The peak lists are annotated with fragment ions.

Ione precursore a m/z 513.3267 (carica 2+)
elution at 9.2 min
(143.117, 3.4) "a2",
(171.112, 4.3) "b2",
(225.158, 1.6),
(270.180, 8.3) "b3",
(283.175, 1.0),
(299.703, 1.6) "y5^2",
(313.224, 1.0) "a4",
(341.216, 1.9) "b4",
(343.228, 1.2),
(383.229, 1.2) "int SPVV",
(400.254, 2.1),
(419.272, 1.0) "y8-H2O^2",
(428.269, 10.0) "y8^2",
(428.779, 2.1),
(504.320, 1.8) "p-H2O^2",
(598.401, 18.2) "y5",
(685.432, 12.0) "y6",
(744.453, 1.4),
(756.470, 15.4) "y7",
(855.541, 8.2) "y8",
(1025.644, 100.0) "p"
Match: GIVASPVVRK
Est. probability: 0.80
Next best: GIVASPVVKR, 0.10
More than one sequence is compatible with the scan.
Observed mass: 1024.639 Da

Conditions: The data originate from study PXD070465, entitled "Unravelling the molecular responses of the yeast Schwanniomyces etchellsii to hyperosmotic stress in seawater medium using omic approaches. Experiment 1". Digestion of the proteins employed trypsin. The mass spectrometer was TripleTOF 6600+.